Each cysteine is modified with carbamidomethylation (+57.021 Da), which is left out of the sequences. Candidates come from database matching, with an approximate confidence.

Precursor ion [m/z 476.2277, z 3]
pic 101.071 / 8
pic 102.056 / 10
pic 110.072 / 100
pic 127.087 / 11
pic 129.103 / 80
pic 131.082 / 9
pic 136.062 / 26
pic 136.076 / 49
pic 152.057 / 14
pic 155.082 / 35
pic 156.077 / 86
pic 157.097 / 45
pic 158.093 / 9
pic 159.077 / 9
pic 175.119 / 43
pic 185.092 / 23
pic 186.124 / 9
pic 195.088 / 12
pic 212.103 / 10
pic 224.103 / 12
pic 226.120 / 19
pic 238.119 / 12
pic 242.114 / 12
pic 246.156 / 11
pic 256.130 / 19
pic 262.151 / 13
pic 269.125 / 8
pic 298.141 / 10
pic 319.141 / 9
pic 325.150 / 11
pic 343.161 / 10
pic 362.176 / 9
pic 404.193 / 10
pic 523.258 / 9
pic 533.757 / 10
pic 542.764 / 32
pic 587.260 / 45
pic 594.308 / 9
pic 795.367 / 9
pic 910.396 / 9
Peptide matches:
1) SPGTPGTNKPNGYH (very likely)
Mods: none
Precursor error: -1.7 ppm
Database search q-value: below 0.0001
From protein: Alpha-actinin (NCU06429, Q7RYY6)
Neutral mass: 1425.661 Da
Stretches of unproven order: S1-P2, P5-K9, P10-G12
Explained peaks: 110.072 immonium H, 156.077 y1, 136.076 immonium Y, 587.260 y5, 157.097 a2, 155.082 internal PG, 542.764 y10^2, 185.092 b2, 256.130 internal PGT, 238.119 internal PGT-18, 242.114 b3, 224.103 b3-18, 325.150 b4-18, 127.087 internal PG-28, 212.103 internal PN, 343.161 b4, 533.757 y10-18^2, 319.141 y2, 159.077 internal GT, 131.082 internal GT-28, 269.125 internal PNG

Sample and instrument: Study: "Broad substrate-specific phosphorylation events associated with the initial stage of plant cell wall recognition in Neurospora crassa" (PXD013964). Species: Neurospora crassa. For digestion, trypsin was used. The mass spectrometer used for acquisition was Q Exactive.